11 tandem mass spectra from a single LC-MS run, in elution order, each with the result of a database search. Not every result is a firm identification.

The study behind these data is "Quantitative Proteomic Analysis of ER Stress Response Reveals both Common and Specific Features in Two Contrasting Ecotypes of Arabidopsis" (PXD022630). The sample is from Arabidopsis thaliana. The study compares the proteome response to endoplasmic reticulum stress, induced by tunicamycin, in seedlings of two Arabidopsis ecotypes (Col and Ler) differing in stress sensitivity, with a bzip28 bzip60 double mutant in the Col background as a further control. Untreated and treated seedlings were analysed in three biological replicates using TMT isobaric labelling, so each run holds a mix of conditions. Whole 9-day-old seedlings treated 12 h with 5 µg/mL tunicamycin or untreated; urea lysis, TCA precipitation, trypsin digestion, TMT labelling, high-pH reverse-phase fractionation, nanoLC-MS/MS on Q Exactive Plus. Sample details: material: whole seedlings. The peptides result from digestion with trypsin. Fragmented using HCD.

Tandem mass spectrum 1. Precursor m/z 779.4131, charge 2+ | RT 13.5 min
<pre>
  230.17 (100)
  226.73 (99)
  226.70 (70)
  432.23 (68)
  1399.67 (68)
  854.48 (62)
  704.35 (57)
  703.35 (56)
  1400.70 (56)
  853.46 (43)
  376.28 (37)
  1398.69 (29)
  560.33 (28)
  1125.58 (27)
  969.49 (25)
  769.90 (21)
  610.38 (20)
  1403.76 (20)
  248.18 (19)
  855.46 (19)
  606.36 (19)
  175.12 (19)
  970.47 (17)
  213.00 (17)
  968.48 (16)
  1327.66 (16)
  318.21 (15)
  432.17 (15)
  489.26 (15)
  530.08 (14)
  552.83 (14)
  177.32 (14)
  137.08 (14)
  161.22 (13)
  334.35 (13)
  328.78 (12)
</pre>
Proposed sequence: [TMT6plex]-SDGVDGGESFK[TMT6plex] via the M+2 peak (0.99)
Peak labels:
<pre>
  230.17 (100) intact tag
  226.73 (99) n/a
  226.70 (70) n/a
  432.23 (68) b2
  1399.67 (68) n/a
  854.48 (62) y6 13C
  704.35 (57) b5 13C
  703.35 (56) b5
  1400.70 (56) n/a
  853.46 (43) y6
  376.28 (37) y1
  1398.69 (29) n/a
  560.33 (28) n/a
  1125.58 (27) n/a
  969.49 (25) y7 13C
  769.90 (21) parent-NH3(2+)
  610.38 (20) y3
  1403.76 (20) n/a
  248.18 (19) n/a
  855.46 (19) n/a
  606.36 (19) n/a
  175.12 (19) n/a
  970.47 (17) n/a
  213.00 (17) n/a
  968.48 (16) y7
  1327.66 (16) n/a
  318.21 (15) n/a
  432.17 (15) n/a
  489.26 (15) b3
  530.08 (14) n/a
  552.83 (14) n/a
  177.32 (14) n/a
  137.08 (14) n/a
  161.22 (13) n/a
  334.35 (13) n/a
  328.78 (12) n/a
</pre>

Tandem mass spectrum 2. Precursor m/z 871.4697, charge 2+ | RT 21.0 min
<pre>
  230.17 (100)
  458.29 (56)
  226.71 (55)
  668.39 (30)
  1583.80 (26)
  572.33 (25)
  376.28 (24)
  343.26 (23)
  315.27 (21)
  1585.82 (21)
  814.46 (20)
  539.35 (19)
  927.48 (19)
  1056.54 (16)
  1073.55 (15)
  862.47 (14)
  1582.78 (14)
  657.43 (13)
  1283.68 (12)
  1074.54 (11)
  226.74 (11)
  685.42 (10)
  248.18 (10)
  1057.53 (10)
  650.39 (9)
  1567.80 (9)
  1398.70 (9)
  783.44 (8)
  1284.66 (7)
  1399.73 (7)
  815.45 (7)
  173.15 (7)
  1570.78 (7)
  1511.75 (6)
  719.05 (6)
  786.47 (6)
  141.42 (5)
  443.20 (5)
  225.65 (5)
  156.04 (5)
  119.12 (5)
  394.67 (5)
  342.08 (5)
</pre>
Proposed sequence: [TMT6plex]-IDNLEGSDEYK[TMT6plex] via the M+1 peak (0.99)
Peak labels:
<pre>
  230.17 (100) intact tag
  458.29 (56) b2
  226.71 (55) n/a
  668.39 (30) y3
  1583.80 (26) n/a
  572.33 (25) b3
  376.28 (24) y1
  343.26 (23) b1
  315.27 (21) a1
  1585.82 (21) n/a
  814.46 (20) b5
  539.35 (19) y2
  927.48 (19) y6
  1056.54 (16) y7
  1073.55 (15) b8
  862.47 (14) parent-NH3(2+)
  1582.78 (14) n/a
  657.43 (13) a4
  1283.68 (12) y9
  1074.54 (11) b8 13C
  226.74 (11) n/a
  685.42 (10) b4
  248.18 (10) n/a
  1057.53 (10) y7 13C
  650.39 (9) y3-H2O
  1567.80 (9) n/a
  1398.70 (9) y10
  783.44 (8) y4
  1284.66 (7) n/a
  1399.73 (7) n/a
  815.45 (7) n/a
  173.15 (7) n/a
  1570.78 (7) n/a
  1511.75 (6) n/a
  719.05 (6) n/a
  786.47 (6) a5
  141.42 (5) n/a
  443.20 (5) n/a
  225.65 (5) n/a
  156.04 (5) n/a
  119.12 (5) n/a
  394.67 (5) n/a
  342.08 (5) n/a
</pre>

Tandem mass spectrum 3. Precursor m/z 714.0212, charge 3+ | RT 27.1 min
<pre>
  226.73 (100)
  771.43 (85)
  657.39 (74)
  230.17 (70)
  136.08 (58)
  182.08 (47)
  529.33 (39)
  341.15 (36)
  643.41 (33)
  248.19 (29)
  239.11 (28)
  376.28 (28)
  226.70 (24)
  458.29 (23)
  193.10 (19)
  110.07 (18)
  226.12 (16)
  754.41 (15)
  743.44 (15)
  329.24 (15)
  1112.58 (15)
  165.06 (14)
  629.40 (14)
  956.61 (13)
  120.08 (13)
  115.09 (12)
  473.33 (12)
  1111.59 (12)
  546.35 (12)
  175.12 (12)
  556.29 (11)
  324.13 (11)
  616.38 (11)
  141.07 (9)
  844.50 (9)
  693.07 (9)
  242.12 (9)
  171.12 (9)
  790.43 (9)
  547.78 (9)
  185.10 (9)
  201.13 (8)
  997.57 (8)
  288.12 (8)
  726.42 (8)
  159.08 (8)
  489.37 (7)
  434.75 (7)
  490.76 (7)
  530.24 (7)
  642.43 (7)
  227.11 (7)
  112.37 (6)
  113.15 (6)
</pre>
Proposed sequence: [TMT6plex]-VEAQNPQDMTGETGTLGY (0.90)
Peak labels:
<pre>
  226.73 (100) n/a
  771.43 (85) b5
  657.39 (74) b4
  230.17 (70) intact tag
  136.08 (58) Y immonium
  182.08 (47) y1
  529.33 (39) b3
  341.15 (36) int. PQD
  643.41 (33) n/a
  248.19 (29) n/a
  239.11 (28) y2
  376.28 (28) n/a
  226.70 (24) n/a
  458.29 (23) b2
  193.10 (19) n/a
  110.07 (18) n/a
  226.12 (16) n/a
  754.41 (15) b5-NH3
  743.44 (15) a5
  329.24 (15) b1
  1112.58 (15) b8 13C
  165.06 (14) n/a
  629.40 (14) a4
  956.61 (13) n/a
  120.08 (13) n/a
  115.09 (12) n/a
  473.33 (12) n/a
  1111.59 (12) b8
  546.35 (12) n/a
  175.12 (12) n/a
  556.29 (11) n/a
  324.13 (11) n/a
  616.38 (11) n/a
  141.07 (9) n/a
  844.50 (9) n/a
  693.07 (9) n/a
  242.12 (9) n/a
  171.12 (9) n/a
  790.43 (9) n/a
  547.78 (9) n/a
  185.10 (9) n/a
  201.13 (8) n/a
  997.57 (8) n/a
  288.12 (8) int. TGE
  726.42 (8) n/a
  159.08 (8) n/a
  489.37 (7) n/a
  434.75 (7) n/a
  490.76 (7) n/a
  530.24 (7) n/a
  642.43 (7) n/a
  227.11 (7) n/a
  112.37 (6) n/a
  113.15 (6) n/a
</pre>

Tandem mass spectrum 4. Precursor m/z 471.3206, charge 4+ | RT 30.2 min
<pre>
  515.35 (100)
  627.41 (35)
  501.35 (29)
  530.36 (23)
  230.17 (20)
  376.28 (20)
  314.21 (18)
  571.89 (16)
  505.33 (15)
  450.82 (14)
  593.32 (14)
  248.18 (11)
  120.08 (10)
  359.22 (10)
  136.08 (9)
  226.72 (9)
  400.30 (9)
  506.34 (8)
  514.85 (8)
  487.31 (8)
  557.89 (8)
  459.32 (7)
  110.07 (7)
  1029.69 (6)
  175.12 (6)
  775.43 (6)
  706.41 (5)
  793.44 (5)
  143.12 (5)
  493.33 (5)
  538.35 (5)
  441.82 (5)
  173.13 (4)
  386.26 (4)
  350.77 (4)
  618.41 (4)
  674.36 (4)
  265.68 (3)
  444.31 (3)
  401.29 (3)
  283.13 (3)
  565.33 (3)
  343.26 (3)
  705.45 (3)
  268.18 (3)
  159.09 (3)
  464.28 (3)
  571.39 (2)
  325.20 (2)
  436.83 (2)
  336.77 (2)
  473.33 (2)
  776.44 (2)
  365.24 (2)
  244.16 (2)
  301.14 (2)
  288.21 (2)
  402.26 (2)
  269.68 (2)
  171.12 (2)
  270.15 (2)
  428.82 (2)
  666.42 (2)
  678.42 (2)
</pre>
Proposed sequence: [TMT6plex]-K[TMT6plex]IVTEILPAT[Dehydrated]K[TMT6plex] (0.90)
Peak labels:
<pre>
  515.35 (100) b5(2+)
  627.41 (35) y4
  501.35 (29) n/a
  530.36 (23) y3
  230.17 (20) intact tag
  376.28 (20) y1
  314.21 (18) y4(2+)
  571.89 (16) b6(2+)
  505.33 (15) n/a
  450.82 (14) b4(2+)
  593.32 (14) n/a
  248.18 (11) n/a
  120.08 (10) n/a
  359.22 (10) n/a
  136.08 (9) n/a
  226.72 (9) n/a
  400.30 (9) b3(2+)
  506.34 (8) b5-H2O(2+)
  514.85 (8) n/a
  487.31 (8) n/a
  557.89 (8) n/a
  459.32 (7) y2
  110.07 (7) n/a
  1029.69 (6) b5
  175.12 (6) n/a
  775.43 (6) n/a
  706.41 (5) n/a
  793.44 (5) n/a
  143.12 (5) n/a
  493.33 (5) n/a
  538.35 (5) n/a
  441.82 (5) b4-H2O(2+)
  173.13 (4) n/a
  386.26 (4) n/a
  350.77 (4) b2(2+)
  618.41 (4) n/a
  674.36 (4) n/a
  265.68 (3) y3(2+)
  444.31 (3) n/a
  401.29 (3) n/a
  283.13 (3) n/a
  565.33 (3) n/a
  343.26 (3) n/a
  705.45 (3) n/a
  268.18 (3) n/a
  159.09 (3) n/a
  464.28 (3) n/a
  571.39 (2) n/a
  325.20 (2) n/a
  436.83 (2) n/a
  336.77 (2) n/a
  473.33 (2) n/a
  776.44 (2) n/a
  365.24 (2) n/a
  244.16 (2) n/a
  301.14 (2) n/a
  288.21 (2) n/a
  402.26 (2) n/a
  269.68 (2) n/a
  171.12 (2) n/a
  270.15 (2) n/a
  428.82 (2) n/a
  666.42 (2) n/a
  678.42 (2) n/a
</pre>

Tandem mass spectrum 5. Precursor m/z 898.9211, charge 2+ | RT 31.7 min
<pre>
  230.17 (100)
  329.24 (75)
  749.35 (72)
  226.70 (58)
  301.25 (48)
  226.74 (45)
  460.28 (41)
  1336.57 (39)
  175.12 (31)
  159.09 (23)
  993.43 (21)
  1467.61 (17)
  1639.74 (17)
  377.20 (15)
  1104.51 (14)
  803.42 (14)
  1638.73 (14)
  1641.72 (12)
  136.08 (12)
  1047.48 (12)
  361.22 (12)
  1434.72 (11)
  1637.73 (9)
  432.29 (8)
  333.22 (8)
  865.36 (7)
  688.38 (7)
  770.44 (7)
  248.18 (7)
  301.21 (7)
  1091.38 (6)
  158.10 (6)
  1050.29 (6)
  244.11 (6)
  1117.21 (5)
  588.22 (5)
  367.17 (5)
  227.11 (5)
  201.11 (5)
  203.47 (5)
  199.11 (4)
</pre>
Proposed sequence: [TMT6plex]-VMPMDEDGWEMAR via the M+1 peak (0.99)
Peak labels:
<pre>
  230.17 (100) intact tag
  329.24 (75) b1
  749.35 (72) y6
  226.70 (58) n/a
  301.25 (48) a1
  226.74 (45) n/a
  460.28 (41) b2
  1336.57 (39) y11
  175.12 (31) y1
  159.09 (23) W immonium
  993.43 (21) y8
  1467.61 (17) y12
  1639.74 (17) n/a
  377.20 (15) y3
  1104.51 (14) b8
  803.42 (14) b5
  1638.73 (14) n/a
  1641.72 (12) n/a
  136.08 (12) n/a
  1047.48 (12) b7
  361.22 (12) n/a
  1434.72 (11) n/a
  1637.73 (9) n/a
  432.29 (8) a2
  333.22 (8) n/a
  865.36 (7) n/a
  688.38 (7) b4
  770.44 (7) n/a
  248.18 (7) n/a
  301.21 (7) n/a
  1091.38 (6) n/a
  158.10 (6) y1-NH3
  1050.29 (6) n/a
  244.11 (6) int. GW
  1117.21 (5) n/a
  588.22 (5) int. PMDED
  367.17 (5) n/a
  227.11 (5) n/a
  201.11 (5) n/a
  203.47 (5) n/a
  199.11 (4) n/a
</pre>

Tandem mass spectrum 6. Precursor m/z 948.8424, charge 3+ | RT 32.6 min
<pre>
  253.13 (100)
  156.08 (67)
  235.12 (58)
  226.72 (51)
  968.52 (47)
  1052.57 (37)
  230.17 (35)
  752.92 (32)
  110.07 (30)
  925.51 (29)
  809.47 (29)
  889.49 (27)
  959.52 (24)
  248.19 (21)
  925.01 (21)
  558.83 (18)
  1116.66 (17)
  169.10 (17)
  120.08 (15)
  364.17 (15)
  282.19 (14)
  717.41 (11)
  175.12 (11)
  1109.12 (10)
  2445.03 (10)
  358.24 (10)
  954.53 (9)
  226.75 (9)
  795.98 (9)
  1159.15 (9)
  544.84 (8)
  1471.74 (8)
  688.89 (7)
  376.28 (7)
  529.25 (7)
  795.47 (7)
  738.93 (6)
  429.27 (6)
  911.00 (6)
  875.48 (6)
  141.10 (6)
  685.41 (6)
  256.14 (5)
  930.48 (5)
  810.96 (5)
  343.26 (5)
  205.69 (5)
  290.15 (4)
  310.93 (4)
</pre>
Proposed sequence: [TMT6plex]-QAESNK[TMT6plex]PYGAIC[Carbamidomethyl]ASPALVFEPH (0.99)
Peak labels:
<pre>
  253.13 (100) y2
  156.08 (67) y1
  235.12 (58) y2-H2O
  226.72 (51) n/a
  968.52 (47) b14(2+)
  1052.57 (37) b16(2+)
  230.17 (35) intact tag
  752.92 (32) b10(2+)
  110.07 (30) H immonium
  925.51 (29) b13(2+) 13C
  809.47 (29) b11(2+)
  889.49 (27) b12(2+)
  959.52 (24) b14-H2O(2+)
  248.19 (21) n/a
  925.01 (21) b13(2+)
  558.83 (18) b6(2+)
  1116.66 (17) b6
  169.10 (17) int. PA
  120.08 (15) F immonium
  364.17 (15) y3-H2O
  282.19 (14) int. PAL
  717.41 (11) b9(2+)
  175.12 (11) n/a
  1109.12 (10) b17(2+)
  2445.03 (10) n/a
  358.24 (10) b1
  954.53 (9) n/a
  226.75 (9) n/a
  795.98 (9) n/a
  1159.15 (9) n/a
  544.84 (8) n/a
  1471.74 (8) n/a
  688.89 (7) b8(2+)
  376.28 (7) n/a
  529.25 (7) y4
  795.47 (7) n/a
  738.93 (6) n/a
  429.27 (6) b2
  911.00 (6) n/a
  875.48 (6) n/a
  141.10 (6) int. PA-CO
  685.41 (6) n/a
  256.14 (5) int. ASP
  930.48 (5) n/a
  810.96 (5) n/a
  343.26 (5) n/a
  205.69 (5) n/a
  290.15 (4) n/a
  310.93 (4) n/a
</pre>

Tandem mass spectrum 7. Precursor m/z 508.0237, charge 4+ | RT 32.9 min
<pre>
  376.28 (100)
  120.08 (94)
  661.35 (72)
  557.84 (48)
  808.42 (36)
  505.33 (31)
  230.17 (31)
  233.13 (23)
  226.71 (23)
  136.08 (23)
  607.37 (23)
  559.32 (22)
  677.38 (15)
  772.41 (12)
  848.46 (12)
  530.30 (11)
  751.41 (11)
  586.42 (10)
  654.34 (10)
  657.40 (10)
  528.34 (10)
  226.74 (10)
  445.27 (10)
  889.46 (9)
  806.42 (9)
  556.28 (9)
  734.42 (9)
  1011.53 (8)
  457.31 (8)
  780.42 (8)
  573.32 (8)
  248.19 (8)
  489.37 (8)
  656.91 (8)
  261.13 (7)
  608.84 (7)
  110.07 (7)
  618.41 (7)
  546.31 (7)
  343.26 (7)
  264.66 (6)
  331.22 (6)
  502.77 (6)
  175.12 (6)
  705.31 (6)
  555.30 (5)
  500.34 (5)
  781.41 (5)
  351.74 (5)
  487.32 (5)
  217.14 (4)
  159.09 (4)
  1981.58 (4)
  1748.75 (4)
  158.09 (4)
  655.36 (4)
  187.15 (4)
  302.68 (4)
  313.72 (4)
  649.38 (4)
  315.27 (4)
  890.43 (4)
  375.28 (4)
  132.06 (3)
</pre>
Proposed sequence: [TMT6plex]-TNTDFLPYNGD[Dehydrated]GFK[TMT6plex] (0.70)
Peak labels:
<pre>
  376.28 (100) y1
  120.08 (94) F immonium
  661.35 (72) b4
  557.84 (48) n/a
  808.42 (36) b5
  505.33 (31) n/a
  230.17 (31) intact tag
  233.13 (23) int. PY-CO
  226.71 (23) n/a
  136.08 (23) Y immonium
  607.37 (23) n/a
  559.32 (22) n/a
  677.38 (15) y4
  772.41 (12) n/a
  848.46 (12) y6
  530.30 (11) n/a
  751.41 (11) n/a
  586.42 (10) n/a
  654.34 (10) n/a
  657.40 (10) n/a
  528.34 (10) n/a
  226.74 (10) n/a
  445.27 (10) b2
  889.46 (9) n/a
  806.42 (9) n/a
  556.28 (9) n/a
  734.42 (9) y5
  1011.53 (8) y7
  457.31 (8) n/a
  780.42 (8) a5
  573.32 (8) n/a
  248.19 (8) n/a
  489.37 (8) n/a
  656.91 (8) n/a
  261.13 (7) int. PY
  608.84 (7) n/a
  110.07 (7) n/a
  618.41 (7) n/a
  546.31 (7) b3
  343.26 (7) n/a
  264.66 (6) n/a
  331.22 (6) b1
  502.77 (6) n/a
  175.12 (6) n/a
  705.31 (6) n/a
  555.30 (5) n/a
  500.34 (5) n/a
  781.41 (5) n/a
  351.74 (5) n/a
  487.32 (5) n/a
  217.14 (4) n/a
  159.09 (4) n/a
  1981.58 (4) n/a
  1748.75 (4) n/a
  158.09 (4) n/a
  655.36 (4) n/a
  187.15 (4) n/a
  302.68 (4) n/a
  313.72 (4) n/a
  649.38 (4) n/a
  315.27 (4) n/a
  890.43 (4) n/a
  375.28 (4) n/a
  132.06 (3) n/a
</pre>

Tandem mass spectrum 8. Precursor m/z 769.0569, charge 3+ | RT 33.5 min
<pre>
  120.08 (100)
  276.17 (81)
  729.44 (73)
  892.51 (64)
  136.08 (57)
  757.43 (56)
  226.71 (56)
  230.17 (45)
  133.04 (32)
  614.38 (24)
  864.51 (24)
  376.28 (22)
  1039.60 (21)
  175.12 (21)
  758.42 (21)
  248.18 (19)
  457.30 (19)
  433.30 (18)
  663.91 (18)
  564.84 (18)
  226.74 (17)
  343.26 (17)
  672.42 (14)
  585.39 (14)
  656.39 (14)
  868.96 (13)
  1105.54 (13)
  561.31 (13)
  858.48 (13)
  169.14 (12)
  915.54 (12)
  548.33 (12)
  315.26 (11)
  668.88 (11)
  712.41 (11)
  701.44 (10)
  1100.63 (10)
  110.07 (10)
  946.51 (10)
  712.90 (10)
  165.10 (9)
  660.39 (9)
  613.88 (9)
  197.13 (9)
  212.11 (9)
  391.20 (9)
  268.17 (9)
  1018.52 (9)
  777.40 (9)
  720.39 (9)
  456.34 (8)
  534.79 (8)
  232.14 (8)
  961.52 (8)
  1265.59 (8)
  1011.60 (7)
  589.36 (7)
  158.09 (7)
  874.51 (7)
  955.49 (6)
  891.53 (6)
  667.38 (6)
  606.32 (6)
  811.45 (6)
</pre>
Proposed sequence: [TMT6plex]-IIESGYFC[Carbamidomethyl]SC[Carbamidomethyl]TPVAVDTR via the M+1 peak (0.99)
Peak labels:
<pre>
  120.08 (100) F immonium
  276.17 (81) y2
  729.44 (73) b5
  892.51 (64) b6
  136.08 (57) Y immonium
  757.43 (56) y7
  226.71 (56) n/a
  230.17 (45) intact tag
  133.04 (32) C(cam) immonium
  614.38 (24) n/a
  864.51 (24) a6
  376.28 (22) n/a
  1039.60 (21) b7
  175.12 (21) y1
  758.42 (21) y7 13C
  248.18 (19) n/a
  457.30 (19) n/a
  433.30 (18) n/a
  663.91 (18) n/a
  564.84 (18) n/a
  226.74 (17) n/a
  343.26 (17) b1
  672.42 (14) b4
  585.39 (14) b3
  656.39 (14) n/a
  868.96 (13) n/a
  1105.54 (13) y10
  561.31 (13) y5
  858.48 (13) y8
  169.14 (12) int. PV-CO
  915.54 (12) n/a
  548.33 (12) n/a
  315.26 (11) a1
  668.88 (11) n/a
  712.41 (11) n/a
  701.44 (10) a5
  1100.63 (10) n/a
  110.07 (10) n/a
  946.51 (10) n/a
  712.90 (10) n/a
  165.10 (9) n/a
  660.39 (9) y6
  613.88 (9) n/a
  197.13 (9) int. PV
  212.11 (9) n/a
  391.20 (9) y3
  268.17 (9) int. PVA
  1018.52 (9) y9
  777.40 (9) n/a
  720.39 (9) n/a
  456.34 (8) b2
  534.79 (8) n/a
  232.14 (8) n/a
  961.52 (8) n/a
  1265.59 (8) y11
  1011.60 (7) a7
  589.36 (7) n/a
  158.09 (7) y1-NH3
  874.51 (7) b6-H2O
  955.49 (6) n/a
  891.53 (6) n/a
  667.38 (6) n/a
  606.32 (6) n/a
  811.45 (6) n/a
</pre>

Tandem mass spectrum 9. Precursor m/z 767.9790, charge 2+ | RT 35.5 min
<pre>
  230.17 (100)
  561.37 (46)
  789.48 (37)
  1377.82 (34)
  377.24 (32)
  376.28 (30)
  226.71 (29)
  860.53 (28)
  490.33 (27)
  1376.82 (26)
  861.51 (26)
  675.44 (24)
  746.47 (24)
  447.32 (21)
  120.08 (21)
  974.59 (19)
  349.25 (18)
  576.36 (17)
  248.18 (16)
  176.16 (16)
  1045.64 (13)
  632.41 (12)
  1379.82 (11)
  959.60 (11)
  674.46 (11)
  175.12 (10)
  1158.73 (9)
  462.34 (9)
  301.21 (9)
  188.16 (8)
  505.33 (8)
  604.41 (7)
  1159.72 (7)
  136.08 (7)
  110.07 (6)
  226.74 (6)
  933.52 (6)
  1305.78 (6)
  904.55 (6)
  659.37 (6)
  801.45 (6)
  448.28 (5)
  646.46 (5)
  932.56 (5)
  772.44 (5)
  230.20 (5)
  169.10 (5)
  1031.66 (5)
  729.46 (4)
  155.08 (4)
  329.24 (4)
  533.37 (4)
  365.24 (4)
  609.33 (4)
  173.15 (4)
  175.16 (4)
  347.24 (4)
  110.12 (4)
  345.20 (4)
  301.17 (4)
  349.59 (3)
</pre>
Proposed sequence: [TMT6plex]-FLAIDAVEK[TMT6plex]A (0.99)
Peak labels:
<pre>
  230.17 (100) intact tag
  561.37 (46) b3
  789.48 (37) b5
  1377.82 (34) n/a
  377.24 (32) b1
  376.28 (30) n/a
  226.71 (29) n/a
  860.53 (28) b6
  490.33 (27) b2
  1376.82 (26) n/a
  861.51 (26) y6
  675.44 (24) y4
  746.47 (24) y5
  447.32 (21) y2
  120.08 (21) F immonium
  974.59 (19) y7
  349.25 (18) a1
  576.36 (17) y3
  248.18 (16) n/a
  176.16 (16) n/a
  1045.64 (13) y8
  632.41 (12) n/a
  1379.82 (11) n/a
  959.60 (11) b7
  674.46 (11) b4
  175.12 (10) n/a
  1158.73 (9) y9
  462.34 (9) a2
  301.21 (9) n/a
  188.16 (8) n/a
  505.33 (8) n/a
  604.41 (7) n/a
  1159.72 (7) y9 13C
  136.08 (7) n/a
  110.07 (6) n/a
  226.74 (6) n/a
  933.52 (6) n/a
  1305.78 (6) n/a
  904.55 (6) n/a
  659.37 (6) n/a
  801.45 (6) n/a
  448.28 (5) n/a
  646.46 (5) a4
  932.56 (5) n/a
  772.44 (5) n/a
  230.20 (5) n/a
  169.10 (5) n/a
  1031.66 (5) n/a
  729.46 (4) y5-NH3
  155.08 (4) n/a
  329.24 (4) n/a
  533.37 (4) a3
  365.24 (4) n/a
  609.33 (4) n/a
  173.15 (4) n/a
  175.16 (4) n/a
  347.24 (4) n/a
  110.12 (4) n/a
  345.20 (4) n/a
  301.17 (4) n/a
  349.59 (3) n/a
</pre>

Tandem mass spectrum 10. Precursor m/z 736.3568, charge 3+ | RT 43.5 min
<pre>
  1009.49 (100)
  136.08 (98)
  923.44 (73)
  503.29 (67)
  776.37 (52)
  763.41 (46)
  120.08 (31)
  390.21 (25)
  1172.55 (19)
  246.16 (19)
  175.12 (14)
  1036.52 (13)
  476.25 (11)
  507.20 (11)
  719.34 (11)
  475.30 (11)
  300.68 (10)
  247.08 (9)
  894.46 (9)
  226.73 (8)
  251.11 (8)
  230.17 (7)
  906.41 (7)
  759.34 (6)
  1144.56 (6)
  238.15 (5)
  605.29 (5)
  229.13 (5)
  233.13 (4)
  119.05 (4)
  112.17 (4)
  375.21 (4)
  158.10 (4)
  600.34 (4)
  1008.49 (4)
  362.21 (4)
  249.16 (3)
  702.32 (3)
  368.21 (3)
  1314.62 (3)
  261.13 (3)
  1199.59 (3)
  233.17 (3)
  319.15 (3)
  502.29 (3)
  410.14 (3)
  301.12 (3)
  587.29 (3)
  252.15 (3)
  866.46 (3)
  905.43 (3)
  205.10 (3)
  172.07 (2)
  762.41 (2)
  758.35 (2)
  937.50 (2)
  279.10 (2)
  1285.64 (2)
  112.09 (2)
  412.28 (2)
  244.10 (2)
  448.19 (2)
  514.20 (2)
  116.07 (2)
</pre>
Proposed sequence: no reliable match

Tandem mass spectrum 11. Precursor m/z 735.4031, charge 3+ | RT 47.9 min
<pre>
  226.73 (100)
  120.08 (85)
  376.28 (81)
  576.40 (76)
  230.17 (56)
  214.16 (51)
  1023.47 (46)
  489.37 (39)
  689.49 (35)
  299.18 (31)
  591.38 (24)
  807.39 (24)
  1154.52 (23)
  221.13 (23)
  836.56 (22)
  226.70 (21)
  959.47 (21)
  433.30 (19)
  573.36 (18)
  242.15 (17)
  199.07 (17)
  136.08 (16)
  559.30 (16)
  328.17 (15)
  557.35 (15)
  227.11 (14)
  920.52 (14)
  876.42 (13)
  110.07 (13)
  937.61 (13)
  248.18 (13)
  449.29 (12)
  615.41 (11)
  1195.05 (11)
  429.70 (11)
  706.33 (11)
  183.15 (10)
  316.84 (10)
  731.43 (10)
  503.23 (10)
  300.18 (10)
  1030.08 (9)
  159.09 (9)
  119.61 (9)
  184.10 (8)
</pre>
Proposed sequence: [TMT6plex]-VN[Deamidated]DM[Oxidation]TSEMITFLSIK[TMT6plex] (0.95)
Peak labels:
<pre>
  226.73 (100) n/a
  120.08 (85) F immonium
  376.28 (81) y1
  576.40 (76) y3
  230.17 (56) intact tag
  214.16 (51) n/a
  1023.47 (46) b7
  489.37 (39) y2
  689.49 (35) y4
  299.18 (31) n/a
  591.38 (24) y8(2+)
  807.39 (24) b5
  1154.52 (23) b8
  221.13 (23) n/a
  836.56 (22) y5
  226.70 (21) n/a
  959.47 (21) b7-CH4SO
  433.30 (19) n/a
  573.36 (18) n/a
  242.15 (17) n/a
  199.07 (17) n/a
  136.08 (16) n/a
  559.30 (16) b3
  328.17 (15) n/a
  557.35 (15) n/a
  227.11 (14) n/a
  920.52 (14) n/a
  876.42 (13) n/a
  110.07 (13) n/a
  937.61 (13) y6
  248.18 (13) n/a
  449.29 (12) n/a
  615.41 (11) n/a
  1195.05 (11) n/a
  429.70 (11) n/a
  706.33 (11) n/a
  183.15 (10) n/a
  316.84 (10) n/a
  731.43 (10) n/a
  503.23 (10) n/a
  300.18 (10) n/a
  1030.08 (9) n/a
  159.09 (9) n/a
  119.61 (9) n/a
  184.10 (8) n/a
</pre>